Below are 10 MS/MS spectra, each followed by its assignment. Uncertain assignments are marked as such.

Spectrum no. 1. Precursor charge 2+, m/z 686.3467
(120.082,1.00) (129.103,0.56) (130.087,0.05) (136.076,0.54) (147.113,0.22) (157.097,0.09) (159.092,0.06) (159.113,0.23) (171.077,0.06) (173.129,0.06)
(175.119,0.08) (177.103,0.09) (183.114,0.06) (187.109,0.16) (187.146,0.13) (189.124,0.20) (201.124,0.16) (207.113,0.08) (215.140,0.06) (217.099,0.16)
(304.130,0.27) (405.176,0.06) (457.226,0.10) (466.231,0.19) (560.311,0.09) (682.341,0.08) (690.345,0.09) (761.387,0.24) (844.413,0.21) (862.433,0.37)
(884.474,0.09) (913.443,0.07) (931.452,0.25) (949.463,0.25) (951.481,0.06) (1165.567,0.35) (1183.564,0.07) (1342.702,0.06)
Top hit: KFVES(fo)AATSFSVA
P(correct): 30%
Other candidates: (fo)-KFVESAATSFSVA (5%)
The fragments leave the site open.
Neutral mass: 1370.679 Da
Assigned peaks, taking the likeliest candidate: {"120.082": "F immonium", "862.433": "b8", "1165.567": "b11-H2O", "931.452": "b9-H2O", "949.463": "b9", "761.387": "b7", "159.113": "int(SV-CO)", "844.413": "b8-H2O", "189.124": "y2", "466.231": "b9-H2O 2+", "187.109": "int(SV)", "690.345": "b6", "682.341": "y7", "1183.564": "b11"}

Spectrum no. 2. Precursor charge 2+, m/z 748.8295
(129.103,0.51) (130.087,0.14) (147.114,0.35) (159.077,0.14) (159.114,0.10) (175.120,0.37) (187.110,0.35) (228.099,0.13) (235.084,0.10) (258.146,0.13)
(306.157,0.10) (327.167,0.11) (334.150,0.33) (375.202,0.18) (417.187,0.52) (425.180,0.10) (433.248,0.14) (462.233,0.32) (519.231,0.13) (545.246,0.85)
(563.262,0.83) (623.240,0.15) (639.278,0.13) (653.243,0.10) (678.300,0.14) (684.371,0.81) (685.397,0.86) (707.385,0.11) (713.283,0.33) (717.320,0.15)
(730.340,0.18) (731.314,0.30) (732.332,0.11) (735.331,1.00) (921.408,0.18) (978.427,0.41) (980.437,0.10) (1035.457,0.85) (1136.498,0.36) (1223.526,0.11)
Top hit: TGGGSTGGWGSESGGNK selected as M+1
P(correct): 99%
Modifications: none; Share of listed intensity explained: 39%; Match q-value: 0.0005; Neutral mass: 1495.644 Da (M+1 peak)
Assigned peaks: {"735.331": "y8", "1035.457": "y11", "129.103": "y1-H2O", "978.427": "y10", "1136.498": "y12", "147.114": "y1", "462.233": "y5", "921.408": "y9", "375.202": "y4", "717.320": "y8-H2O", "130.087": "y1-NH3", "678.300": "y7", "159.077": "b2", "1223.526": "y13"}

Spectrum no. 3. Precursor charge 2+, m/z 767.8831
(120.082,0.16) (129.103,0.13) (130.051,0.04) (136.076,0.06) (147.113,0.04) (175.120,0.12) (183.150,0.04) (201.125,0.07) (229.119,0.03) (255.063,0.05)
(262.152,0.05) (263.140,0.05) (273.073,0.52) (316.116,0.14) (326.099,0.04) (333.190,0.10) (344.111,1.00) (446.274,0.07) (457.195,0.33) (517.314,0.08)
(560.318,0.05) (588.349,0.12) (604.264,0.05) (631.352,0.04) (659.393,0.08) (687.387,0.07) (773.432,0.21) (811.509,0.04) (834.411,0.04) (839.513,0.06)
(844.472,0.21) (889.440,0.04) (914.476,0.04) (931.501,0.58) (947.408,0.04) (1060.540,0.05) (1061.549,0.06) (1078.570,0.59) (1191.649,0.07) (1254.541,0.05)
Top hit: (fo)-DEALFSANAAALASR
P(correct): 85%
Modifications: formylation on the N-terminus; Share of listed intensity explained: 84%; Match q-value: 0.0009; Neutral mass: 1533.752 Da
Assigned peaks: {"344.111": "b3", "1078.570": "y11", "931.501": "y10", "273.073": "b2", "457.195": "b4", "844.472": "y9", "773.432": "y8", "120.082": "F immonium", "316.116": "a3", "588.349": "y6", "175.120": "y1", "333.190": "y3", "517.314": "y5", "659.393": "y7", "446.274": "y4", "1191.649": "y12", "1061.549": "y11-NH3", "262.152": "y2", "255.063": "b2-H2O", "604.264": "b5", "914.476": "y10-NH3", "947.408": "b9", "326.099": "b3-H2O"}

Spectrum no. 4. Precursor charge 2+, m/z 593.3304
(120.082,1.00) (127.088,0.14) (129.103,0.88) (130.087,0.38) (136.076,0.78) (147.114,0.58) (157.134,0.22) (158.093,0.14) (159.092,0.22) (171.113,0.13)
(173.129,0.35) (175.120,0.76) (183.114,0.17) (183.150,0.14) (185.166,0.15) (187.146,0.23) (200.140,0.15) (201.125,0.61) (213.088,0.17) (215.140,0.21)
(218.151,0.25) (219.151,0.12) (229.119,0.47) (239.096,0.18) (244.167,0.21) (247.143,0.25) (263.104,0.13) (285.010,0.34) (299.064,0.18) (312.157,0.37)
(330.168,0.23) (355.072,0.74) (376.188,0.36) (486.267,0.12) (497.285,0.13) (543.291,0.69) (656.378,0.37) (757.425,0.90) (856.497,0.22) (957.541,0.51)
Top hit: VETVTLGPS(fo)VR
P(correct): 85%
Modifications: formylation on S9; Share of listed intensity explained: 38%; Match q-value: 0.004; Neutral mass: 1184.646 Da
Assigned peaks: {"757.425": "y7", "175.120": "y1", "543.291": "y5", "201.125": "a2", "957.541": "y9", "229.119": "b2", "656.378": "y6", "312.157": "b3-H2O", "330.168": "b3", "856.497": "y8", "158.093": "y1-NH3", "486.267": "y4"}

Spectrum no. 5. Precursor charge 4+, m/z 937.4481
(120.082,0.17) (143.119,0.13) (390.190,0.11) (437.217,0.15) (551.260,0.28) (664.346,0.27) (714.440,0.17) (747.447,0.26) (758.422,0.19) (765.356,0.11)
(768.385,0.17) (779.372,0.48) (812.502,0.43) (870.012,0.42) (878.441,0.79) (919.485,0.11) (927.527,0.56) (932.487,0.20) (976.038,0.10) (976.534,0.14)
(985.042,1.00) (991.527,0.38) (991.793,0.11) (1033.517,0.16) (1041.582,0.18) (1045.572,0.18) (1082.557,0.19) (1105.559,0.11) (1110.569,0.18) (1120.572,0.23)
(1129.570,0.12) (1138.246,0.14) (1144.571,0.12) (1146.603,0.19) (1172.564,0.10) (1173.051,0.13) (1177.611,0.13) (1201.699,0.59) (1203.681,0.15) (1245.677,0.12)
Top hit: no confident match
Neutral mass: 3745.763 Da

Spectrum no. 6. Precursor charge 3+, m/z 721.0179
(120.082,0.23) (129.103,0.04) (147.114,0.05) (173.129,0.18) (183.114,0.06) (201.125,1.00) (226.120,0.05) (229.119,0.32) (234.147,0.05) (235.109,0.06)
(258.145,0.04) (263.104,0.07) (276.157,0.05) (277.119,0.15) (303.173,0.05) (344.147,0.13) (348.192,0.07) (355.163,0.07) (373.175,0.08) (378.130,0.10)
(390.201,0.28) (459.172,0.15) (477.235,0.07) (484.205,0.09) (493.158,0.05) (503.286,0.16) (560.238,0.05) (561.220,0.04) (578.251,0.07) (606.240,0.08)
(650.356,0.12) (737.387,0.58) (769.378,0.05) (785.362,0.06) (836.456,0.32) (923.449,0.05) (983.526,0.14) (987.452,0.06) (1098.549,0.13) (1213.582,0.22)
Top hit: SIFEIPGAEEVAM(ox)ETASFSK selected as M+2
P(correct): 90%
Modifications: oxidation on M13; Share of listed intensity explained: 41%; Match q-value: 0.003; Neutral mass: 2160.032 Da (M+2 peak)
Assigned peaks: {"201.125": "b2", "120.082": "F immonium", "173.129": "a2", "503.286": "int(IFEI)", "484.205": "int(PGAEE)", "477.235": "b4", "355.163": "int(PGAE)", "348.192": "b3", "987.452": "y9", "785.362": "y15 2+", "183.114": "b2-H2O", "147.114": "y1", "234.147": "y2", "923.449": "y9-CH4SO", "769.378": "y7", "226.120": "int(PGA)", "129.103": "y1-H2O"}

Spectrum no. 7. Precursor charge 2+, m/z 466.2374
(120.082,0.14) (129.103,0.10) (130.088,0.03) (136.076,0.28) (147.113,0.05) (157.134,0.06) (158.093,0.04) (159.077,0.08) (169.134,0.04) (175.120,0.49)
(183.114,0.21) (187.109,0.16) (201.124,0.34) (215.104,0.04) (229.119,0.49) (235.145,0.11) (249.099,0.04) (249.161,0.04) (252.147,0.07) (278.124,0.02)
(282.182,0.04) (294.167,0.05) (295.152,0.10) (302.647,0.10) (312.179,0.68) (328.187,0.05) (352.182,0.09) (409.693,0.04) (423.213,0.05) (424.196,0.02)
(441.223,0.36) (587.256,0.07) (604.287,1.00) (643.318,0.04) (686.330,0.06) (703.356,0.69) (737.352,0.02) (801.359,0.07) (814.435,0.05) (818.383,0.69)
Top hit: LDVYEHR
P(correct): 99%
Modifications: none; Share of listed intensity explained: 84%; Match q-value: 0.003; Neutral mass: 930.460 Da
Assigned peaks: {"604.287": "y4", "818.383": "y6", "703.356": "y5", "312.179": "y2", "229.119": "b2", "175.120": "y1", "441.223": "y3", "201.124": "a2", "136.076": "Y immonium", "187.109": "int(DV-CO)", "302.647": "y4 2+", "295.152": "y2-NH3", "352.182": "y5 2+", "801.359": "y6-NH3", "587.256": "y4-NH3", "686.330": "y5-NH3", "423.213": "y3-H2O", "294.167": "y2-H2O", "328.187": "b3", "158.093": "y1-NH3", "409.693": "y6 2+", "215.104": "int(DV)", "424.196": "y3-NH3"}

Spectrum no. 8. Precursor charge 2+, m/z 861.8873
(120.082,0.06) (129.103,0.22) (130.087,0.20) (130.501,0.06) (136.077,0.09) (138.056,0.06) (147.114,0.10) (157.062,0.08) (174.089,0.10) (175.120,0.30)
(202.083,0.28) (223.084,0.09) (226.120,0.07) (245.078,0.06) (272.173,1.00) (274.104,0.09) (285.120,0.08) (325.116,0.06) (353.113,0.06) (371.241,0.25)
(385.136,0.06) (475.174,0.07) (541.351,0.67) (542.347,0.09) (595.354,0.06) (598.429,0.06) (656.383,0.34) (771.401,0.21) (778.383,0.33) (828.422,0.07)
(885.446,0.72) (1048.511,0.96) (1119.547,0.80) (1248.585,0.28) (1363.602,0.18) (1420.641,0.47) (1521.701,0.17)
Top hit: NSTGDEAYNDN(deam)GLVPR
P(correct): 99%
Modifications: deamidation on N11; Share of listed intensity explained: 80%; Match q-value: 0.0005; Neutral mass: 1721.760 Da
Assigned peaks: {"272.173": "y2", "1048.511": "y9", "1119.547": "y10", "885.446": "y8", "541.351": "y5", "1420.641": "y13", "656.383": "y6", "175.120": "y1", "202.083": "b2", "1248.585": "y11", "371.241": "y3", "771.401": "y7", "1363.602": "y12", "1521.701": "y14", "174.089": "a2", "136.077": "Y immonium", "274.104": "int(TGD)", "285.120": "b3-H2O", "475.174": "b5", "245.078": "int(DE)"}

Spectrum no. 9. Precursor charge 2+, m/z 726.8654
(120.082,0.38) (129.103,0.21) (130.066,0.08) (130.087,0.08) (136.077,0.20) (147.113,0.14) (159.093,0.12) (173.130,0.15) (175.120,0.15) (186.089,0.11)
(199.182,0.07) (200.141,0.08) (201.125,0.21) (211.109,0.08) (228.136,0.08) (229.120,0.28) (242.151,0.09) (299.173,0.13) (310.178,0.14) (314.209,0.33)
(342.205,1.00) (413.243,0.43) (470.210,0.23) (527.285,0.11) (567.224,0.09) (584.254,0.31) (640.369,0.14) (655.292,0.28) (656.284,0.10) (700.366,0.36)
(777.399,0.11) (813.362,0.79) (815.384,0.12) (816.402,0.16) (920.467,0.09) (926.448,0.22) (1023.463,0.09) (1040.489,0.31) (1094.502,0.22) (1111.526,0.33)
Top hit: (fo)-SLIANLSAANC(cam)YK
P(correct): 85%
Other candidates: S(fo)LIANLSAANC(cam)YK (5%)
The fragments leave the site open.
Modifications: formylation on the N-terminus and carbamidomethylation on C11; Share of listed intensity explained: 77%; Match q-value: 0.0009; Neutral mass: 1451.716 Da
Assigned peaks, taking the likeliest candidate: {"342.205": "b3", "813.362": "y7", "413.243": "b4", "1111.526": "y10", "314.209": "a3", "1040.489": "y9", "584.254": "y4", "655.292": "y5", "229.120": "b2", "470.210": "y3", "1094.502": "y10-NH3", "926.448": "y8", "201.125": "a2", "129.103": "y1-H2O", "136.077": "Y immonium", "640.369": "b6", "310.178": "y2", "147.113": "y1", "299.173": "int(IAN)", "186.089": "int(AN)", "527.285": "b5", "567.224": "y4-NH3", "1023.463": "y9-NH3", "200.141": "int(NL-CO)", "130.087": "y1-NH3", "211.109": "b2-H2O", "228.136": "int(NL)"}

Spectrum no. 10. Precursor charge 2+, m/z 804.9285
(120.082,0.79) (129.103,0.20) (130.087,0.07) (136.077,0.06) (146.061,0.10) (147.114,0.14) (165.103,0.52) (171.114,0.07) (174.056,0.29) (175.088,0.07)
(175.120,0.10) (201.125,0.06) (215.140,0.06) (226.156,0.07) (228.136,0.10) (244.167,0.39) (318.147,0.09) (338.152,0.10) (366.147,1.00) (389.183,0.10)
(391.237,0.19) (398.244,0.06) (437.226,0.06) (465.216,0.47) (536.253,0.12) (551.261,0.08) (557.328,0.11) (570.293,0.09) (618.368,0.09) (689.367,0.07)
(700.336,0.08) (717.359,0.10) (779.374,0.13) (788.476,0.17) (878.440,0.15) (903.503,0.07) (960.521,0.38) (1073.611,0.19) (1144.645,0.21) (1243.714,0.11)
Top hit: FW(diox)VALGDGINLFPK
P(correct): 90%
Modifications: dioxidation on W2; Share of listed intensity explained: 72%; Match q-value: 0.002; Neutral mass: 1607.842 Da
Assigned peaks: {"366.147": "b2", "120.082": "F immonium", "465.216": "b3", "244.167": "y2", "960.521": "y9", "1144.645": "y11", "129.103": "y1-H2O", "391.237": "y3", "1073.611": "y10", "788.476": "y7", "147.114": "y1", "536.253": "b4", "1243.714": "y12", "389.183": "int(W(diox)VA)", "338.152": "a2", "228.136": "int(IN)", "618.368": "y5", "318.147": "int(W(diox)V)", "171.114": "int(VA)", "130.087": "y1-NH3", "903.503": "y8", "226.156": "y2-H2O", "398.244": "int(GINL)", "437.226": "a3"}

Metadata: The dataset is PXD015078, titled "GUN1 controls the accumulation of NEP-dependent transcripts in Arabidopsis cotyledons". Species of origin: Arabidopsis thaliana. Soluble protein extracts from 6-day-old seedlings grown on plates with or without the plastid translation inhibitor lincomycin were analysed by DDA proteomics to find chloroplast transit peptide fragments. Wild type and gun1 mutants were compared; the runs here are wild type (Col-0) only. Proteins were cut into peptides with trypsin. What were the spectra measured on? Q Exactive.